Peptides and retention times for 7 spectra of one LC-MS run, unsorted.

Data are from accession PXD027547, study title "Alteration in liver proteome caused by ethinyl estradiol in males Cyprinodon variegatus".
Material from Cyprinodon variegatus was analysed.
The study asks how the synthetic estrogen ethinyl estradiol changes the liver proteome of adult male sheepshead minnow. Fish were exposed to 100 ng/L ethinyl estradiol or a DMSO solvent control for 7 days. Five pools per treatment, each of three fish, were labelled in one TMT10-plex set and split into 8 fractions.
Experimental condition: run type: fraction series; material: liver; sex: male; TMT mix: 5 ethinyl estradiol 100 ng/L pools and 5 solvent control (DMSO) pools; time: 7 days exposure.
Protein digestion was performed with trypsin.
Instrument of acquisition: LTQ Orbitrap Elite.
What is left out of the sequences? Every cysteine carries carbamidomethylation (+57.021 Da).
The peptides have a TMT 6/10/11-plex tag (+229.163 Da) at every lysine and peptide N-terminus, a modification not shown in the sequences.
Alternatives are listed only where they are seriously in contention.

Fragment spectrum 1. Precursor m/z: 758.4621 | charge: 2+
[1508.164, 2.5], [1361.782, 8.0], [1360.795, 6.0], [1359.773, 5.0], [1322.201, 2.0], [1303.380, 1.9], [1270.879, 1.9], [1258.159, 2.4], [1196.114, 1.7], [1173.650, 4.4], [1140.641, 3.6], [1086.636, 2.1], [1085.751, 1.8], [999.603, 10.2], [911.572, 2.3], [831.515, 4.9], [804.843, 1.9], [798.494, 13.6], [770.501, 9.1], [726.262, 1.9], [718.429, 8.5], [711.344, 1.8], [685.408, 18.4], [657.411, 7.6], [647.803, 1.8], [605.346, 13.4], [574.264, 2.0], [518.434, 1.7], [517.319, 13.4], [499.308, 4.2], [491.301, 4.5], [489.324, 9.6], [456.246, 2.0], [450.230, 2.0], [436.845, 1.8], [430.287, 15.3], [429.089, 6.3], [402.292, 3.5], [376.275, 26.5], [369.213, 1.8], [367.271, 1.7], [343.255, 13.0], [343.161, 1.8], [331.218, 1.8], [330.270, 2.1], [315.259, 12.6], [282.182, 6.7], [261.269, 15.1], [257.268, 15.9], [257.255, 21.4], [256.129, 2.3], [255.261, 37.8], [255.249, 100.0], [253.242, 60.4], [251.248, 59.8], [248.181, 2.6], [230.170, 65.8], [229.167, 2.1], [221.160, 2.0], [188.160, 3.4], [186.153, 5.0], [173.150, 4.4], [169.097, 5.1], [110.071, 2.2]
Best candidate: LSSPALINDK
Confidence in the match: 99%
Assigned peaks:
- 230.170: intact tag
- 376.275: y1
- 685.408: b5
- 430.287: b2
- 798.494: b6
- 517.319: b3
- 605.346: y3
- 343.255: b1
- 315.259: a1
- 999.603: y7
- 489.324: a3
- 770.501: a6
- 718.429: y4
- 657.411: a5
- 282.182: internal PAL
- 831.515: y5
- 491.301: y2
- 499.308: b3-H2O
- 1140.641: b9
- 402.292: a2
- 911.572: b7
- 256.129: internal SPA
- 1086.636: y8
- 456.246: internal LIND
- 369.213: internal SPAL
- 343.161: internal IND
Elution time: 106.5 minutes

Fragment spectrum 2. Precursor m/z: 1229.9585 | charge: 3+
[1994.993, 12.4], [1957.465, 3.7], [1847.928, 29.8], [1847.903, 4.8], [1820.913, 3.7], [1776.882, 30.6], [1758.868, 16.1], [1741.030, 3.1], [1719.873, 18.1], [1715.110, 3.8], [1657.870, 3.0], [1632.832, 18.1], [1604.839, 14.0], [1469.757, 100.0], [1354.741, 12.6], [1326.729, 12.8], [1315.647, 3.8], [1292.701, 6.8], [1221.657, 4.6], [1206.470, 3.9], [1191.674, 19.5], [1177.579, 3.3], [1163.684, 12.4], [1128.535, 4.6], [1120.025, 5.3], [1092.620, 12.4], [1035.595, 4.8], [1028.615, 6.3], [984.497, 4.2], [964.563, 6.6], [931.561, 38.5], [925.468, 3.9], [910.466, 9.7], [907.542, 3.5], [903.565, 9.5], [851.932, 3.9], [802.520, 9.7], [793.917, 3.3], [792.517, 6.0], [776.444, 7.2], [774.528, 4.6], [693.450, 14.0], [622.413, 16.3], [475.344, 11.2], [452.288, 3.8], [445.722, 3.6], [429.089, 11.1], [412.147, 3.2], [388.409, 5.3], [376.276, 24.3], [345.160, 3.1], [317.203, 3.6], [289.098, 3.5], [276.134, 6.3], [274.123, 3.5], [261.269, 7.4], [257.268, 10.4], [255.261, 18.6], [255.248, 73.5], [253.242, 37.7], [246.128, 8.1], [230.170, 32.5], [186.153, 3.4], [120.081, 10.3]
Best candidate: SQKEPYYDYSGAFQCLAEGAGDVAFVK
Confidence in the match: 99%
Assigned peaks:
- 1469.757: b8
- 931.561: b4
- 230.170: intact tag
- 1776.882: b11
- 1847.928: b12
- 376.276: y1
- 1191.674: b6
- 1719.873: b10
- 1632.832: b9
- 622.413: y3
- 1758.868: b11-H2O
- 693.450: y4
- 1604.839: a9
- 1354.741: b7
- 1163.684: a6
- 1092.620: y9
- 1994.993: b13
- 475.344: y2
- 120.081: imm. F
- 802.520: b3
- 903.565: a4
- 246.128: internal CL-CO
- 1292.701: y11
- 964.563: y7
- 276.134: internal FQ
- 1028.615: b5
- 792.517: y5
- 1035.595: y8
- 1221.657: y10
- 774.528: a3
- 851.932: b10-NH3²⁺
- 317.203: b1
- 289.098: internal QC
- 274.123: internal CL
- 907.542: y6
- 345.160: internal CLA
Elution time: 165.5 minutes

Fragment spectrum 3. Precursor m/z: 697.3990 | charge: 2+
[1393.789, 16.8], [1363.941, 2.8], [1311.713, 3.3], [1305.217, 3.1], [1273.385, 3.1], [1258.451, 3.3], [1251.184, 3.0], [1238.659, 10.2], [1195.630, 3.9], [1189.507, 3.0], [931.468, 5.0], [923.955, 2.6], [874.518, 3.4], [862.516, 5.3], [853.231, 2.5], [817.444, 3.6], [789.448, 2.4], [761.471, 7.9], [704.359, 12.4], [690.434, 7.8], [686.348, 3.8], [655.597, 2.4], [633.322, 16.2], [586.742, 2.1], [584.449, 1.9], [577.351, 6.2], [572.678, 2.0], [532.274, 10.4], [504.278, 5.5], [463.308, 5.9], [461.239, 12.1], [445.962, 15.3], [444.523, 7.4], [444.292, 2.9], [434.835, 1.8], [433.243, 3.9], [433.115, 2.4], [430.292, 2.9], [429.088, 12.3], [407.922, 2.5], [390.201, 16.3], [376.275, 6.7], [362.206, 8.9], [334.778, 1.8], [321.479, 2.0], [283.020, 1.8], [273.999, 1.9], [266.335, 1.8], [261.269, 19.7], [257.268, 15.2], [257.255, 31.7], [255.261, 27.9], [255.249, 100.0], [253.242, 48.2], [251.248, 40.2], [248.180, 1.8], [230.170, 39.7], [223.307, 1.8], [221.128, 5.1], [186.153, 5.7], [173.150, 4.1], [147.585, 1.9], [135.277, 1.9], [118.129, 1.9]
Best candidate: CAATALNSK
Confidence in the match: 99%
Assigned peaks:
- 230.170: intact tag
- 1393.789: precursor
- 390.201: b1
- 633.322: b4
- 704.359: b5
- 461.239: b2
- 532.274: b3
- 362.206: a1
- 761.471: y5
- 690.434: y4
- 376.275: y1
- 577.351: y3
- 463.308: y2
- 504.278: a3
- 862.516: y6
- 433.243: a2
- 686.348: b5-H2O
- 817.444: b6
- 789.448: a6
Elution time: 69.3 minutes

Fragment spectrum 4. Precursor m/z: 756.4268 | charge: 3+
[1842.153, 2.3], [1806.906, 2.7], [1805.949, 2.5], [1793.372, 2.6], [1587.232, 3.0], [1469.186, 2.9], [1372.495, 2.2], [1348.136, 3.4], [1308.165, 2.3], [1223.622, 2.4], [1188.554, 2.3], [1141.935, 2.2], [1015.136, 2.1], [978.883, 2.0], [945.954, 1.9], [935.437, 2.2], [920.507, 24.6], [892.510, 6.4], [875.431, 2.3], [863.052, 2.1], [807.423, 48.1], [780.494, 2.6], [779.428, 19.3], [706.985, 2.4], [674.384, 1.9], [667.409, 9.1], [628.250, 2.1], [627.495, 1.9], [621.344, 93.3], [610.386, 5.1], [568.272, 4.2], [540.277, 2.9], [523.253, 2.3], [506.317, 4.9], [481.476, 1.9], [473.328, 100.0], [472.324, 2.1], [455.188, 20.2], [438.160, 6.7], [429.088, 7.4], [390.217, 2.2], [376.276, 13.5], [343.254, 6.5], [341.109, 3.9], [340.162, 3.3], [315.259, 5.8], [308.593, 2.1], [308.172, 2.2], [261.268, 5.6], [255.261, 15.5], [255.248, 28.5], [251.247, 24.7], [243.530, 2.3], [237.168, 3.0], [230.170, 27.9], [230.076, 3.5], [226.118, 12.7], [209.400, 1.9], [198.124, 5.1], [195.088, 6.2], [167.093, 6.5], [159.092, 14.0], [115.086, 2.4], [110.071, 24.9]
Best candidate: LYDWIPQNDLLGHPK
Confidence in the match: 98%
Assigned peaks:
- 473.328: y2
- 621.344: b3
- 807.423: b4
- 230.170: intact tag
- 110.071: imm. H
- 920.507: b5
- 455.188: internal PQND
- 779.428: a4
- 159.092: imm. W
- 376.276: y1
- 226.118: internal PQ
- 667.409: y4
- 343.254: b1
- 167.093: internal GH-CO
- 892.510: a5
- 195.088: internal GH
- 315.259: a1
- 610.386: y3
- 198.124: internal PQ-CO
- 506.317: b2
- 568.272: internal PQNDL
- 230.076: internal ND
- 340.162: internal PQN
- 237.168: y2²⁺
- 780.494: y5
- 308.172: internal LGH
- 674.384: y10²⁺
Elution time: 148.8 minutes

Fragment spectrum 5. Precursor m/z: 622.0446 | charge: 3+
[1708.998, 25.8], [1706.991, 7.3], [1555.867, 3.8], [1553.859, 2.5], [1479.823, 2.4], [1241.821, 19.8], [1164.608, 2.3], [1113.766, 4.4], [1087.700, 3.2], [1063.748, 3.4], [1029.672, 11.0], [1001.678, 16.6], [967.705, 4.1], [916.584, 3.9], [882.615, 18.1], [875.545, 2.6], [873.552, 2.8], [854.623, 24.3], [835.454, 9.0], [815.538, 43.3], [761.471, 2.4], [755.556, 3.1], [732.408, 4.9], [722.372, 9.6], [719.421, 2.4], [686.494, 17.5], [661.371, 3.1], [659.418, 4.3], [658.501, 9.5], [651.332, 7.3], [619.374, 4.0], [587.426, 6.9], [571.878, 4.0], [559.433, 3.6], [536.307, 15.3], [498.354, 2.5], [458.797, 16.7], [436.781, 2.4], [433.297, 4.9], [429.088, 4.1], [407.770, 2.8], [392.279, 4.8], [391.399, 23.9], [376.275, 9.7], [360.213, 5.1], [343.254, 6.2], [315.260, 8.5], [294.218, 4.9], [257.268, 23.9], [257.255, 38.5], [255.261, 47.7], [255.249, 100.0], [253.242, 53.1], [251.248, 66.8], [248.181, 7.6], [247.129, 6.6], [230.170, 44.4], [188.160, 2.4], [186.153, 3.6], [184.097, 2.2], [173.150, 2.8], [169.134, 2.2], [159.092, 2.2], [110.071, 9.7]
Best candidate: IKDTIIADCK
Confidence in the match: 99%
Assigned peaks:
- 230.170: intact tag
- 815.538: b3
- 458.797: b4²⁺
- 1001.678: a5
- 536.307: y2
- 1029.672: b5
- 376.275: y1
- 722.372: y4
- 835.454: y5
- 315.260: a1
- 651.332: y3
- 343.254: b1
- 571.878: b6²⁺
- 916.584: b4
- 1164.608: y8
Elution time: 98.7 minutes

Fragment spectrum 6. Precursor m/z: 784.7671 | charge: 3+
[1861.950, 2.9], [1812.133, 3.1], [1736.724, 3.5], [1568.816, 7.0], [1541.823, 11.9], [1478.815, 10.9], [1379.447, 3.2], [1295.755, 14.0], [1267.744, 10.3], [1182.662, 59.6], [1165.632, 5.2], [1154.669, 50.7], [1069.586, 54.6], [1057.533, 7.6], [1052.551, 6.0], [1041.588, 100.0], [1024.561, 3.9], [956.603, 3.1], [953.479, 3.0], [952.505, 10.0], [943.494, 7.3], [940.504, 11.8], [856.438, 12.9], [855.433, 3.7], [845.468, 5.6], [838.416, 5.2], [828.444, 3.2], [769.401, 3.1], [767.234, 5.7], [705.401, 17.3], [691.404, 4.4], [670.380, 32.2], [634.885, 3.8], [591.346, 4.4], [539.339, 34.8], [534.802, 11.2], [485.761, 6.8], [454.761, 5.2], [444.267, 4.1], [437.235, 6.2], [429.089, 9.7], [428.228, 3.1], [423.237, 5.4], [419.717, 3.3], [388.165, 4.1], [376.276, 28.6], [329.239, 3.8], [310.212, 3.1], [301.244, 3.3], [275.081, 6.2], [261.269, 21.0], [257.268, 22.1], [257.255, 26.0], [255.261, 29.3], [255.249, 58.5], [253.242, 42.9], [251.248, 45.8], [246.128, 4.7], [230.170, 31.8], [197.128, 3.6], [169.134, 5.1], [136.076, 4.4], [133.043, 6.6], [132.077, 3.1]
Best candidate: VDREGSPVLLNCLMYK
Confidence in the match: 99%
Assigned peaks:
- 1041.588: a8
- 1182.662: b9
- 1069.586: b8
- 1154.669: a9
- 539.339: y2
- 670.380: y3
- 230.170: intact tag
- 376.276: y1
- 705.401: b11²⁺
- 1295.755: b10
- 856.438: b6-NH3
- 952.505: b7-H2O
- 1057.533: y6
- 943.494: y5
- 485.761: b7²⁺
- 133.043: imm. C(cam)
- 437.235: b6²⁺
- 1052.551: b8-NH3
- 1165.632: b9-NH3
- 136.076: imm. Y
- 388.165: internal LNC
- 444.267: b2
- 329.239: b1
- 301.244: a1
- 769.401: b5-NH3
- 310.212: internal PVL
- 428.228: b6-H2O²⁺
Elution time: 133.5 minutes

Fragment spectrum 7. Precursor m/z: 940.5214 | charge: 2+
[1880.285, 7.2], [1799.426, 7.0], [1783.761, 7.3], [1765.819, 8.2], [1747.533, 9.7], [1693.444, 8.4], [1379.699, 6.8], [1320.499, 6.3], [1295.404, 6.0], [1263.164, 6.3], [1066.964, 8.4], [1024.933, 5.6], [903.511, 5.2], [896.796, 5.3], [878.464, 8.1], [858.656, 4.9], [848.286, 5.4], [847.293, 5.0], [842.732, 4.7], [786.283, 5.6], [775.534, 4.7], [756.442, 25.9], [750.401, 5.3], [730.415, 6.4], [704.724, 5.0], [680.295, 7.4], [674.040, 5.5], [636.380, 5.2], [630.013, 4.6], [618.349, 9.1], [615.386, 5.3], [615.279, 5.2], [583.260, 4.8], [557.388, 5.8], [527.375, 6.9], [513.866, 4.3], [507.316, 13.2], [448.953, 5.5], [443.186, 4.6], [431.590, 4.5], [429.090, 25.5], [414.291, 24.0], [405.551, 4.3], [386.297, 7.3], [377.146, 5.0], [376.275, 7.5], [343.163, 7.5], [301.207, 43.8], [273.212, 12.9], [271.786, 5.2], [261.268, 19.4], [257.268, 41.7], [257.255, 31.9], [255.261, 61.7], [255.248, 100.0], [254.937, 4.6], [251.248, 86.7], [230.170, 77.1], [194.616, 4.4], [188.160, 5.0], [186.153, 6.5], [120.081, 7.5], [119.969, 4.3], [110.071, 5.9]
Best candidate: ALLNDFVQDQMK
Confidence in the match: 99%
Assigned peaks:
- 230.170: intact tag
- 301.207: b1
- 756.442: b5
- 414.291: b2
- 507.316: y2
- 273.212: a1
- 618.349: y3-NH3
- 878.464: y5
- 120.081: imm. F
- 376.275: y1
- 343.163: internal LND
- 386.297: a2
- 527.375: b3
- 750.401: y4
- 903.511: b6
- 377.146: internal NDF
Elution time: 146.8 minutes